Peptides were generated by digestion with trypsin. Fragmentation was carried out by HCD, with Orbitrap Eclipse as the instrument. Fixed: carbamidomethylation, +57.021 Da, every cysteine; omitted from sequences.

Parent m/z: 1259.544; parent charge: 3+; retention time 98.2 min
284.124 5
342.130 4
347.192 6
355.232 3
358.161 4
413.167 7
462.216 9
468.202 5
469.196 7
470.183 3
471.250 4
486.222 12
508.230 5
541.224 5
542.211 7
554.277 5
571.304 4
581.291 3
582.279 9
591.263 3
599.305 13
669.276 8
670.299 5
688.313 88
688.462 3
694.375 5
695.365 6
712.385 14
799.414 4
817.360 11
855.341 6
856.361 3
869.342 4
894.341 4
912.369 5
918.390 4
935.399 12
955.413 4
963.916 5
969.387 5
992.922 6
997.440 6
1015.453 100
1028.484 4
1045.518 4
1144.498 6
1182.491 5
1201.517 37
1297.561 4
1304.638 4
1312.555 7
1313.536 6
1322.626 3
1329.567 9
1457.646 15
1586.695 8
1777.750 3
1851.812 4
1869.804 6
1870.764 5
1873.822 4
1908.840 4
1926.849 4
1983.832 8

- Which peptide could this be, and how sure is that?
  QLEDILSTYCVDNNQGGPGEEGAQGEPTEPEDAEK
Assignment confidence: firm

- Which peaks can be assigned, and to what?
  1015.45 [y9] | 688.31 [y6] | 1201.52 [y11] | 1457.65 [y14] | 712.39 [b6] | 599.31 [b5] | 935.40 [y18 2+] | 486.22 [b4] | 817.36 [y7] | 582.28 [b5-NH3] | 462.22 [y4] | 1329.57 [y12] | 1983.83 [y20] | 1586.70 [y15] | 542.21 [int(PEDAE)] | 1312.56 [y12-NH3] | 469.20 [b4-NH3] | 413.17 [int(PGEE)] | 997.44 [y9-H2O] | 347.19 [y3] | 695.37 [b6-NH3] | 1144.50 [y10] | 1869.80 [y18] | 963.92 [y19 2+] | 670.30 [y6-H2O] | 694.38 [b6-H2O] | 284.12 [int(PGE)] | 541.22 [int(PGEEGA)] | 468.20 [b4-H2O] | 508.23 [y9 2+] | 1045.52 [b9-H2O] | 571.30 [a5] | 1304.64 [b11-H2O] | 1908.84 [y19-H2O] | 955.41 [y19-NH3 2+] | 1926.85 [y19] | 358.16 [int(LED)] | 1851.81 [y18-H2O] | 799.41 [b7] | 918.39 [y8] | 342.13 [int(PED)] | 1322.63 [b11] | 581.29 [b5-H2O] | 591.26 [y5]

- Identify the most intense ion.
  m/z: 1015.453 | Ion: y9 | Description: the last 9 residues (PTEPEDAEK), charge 1+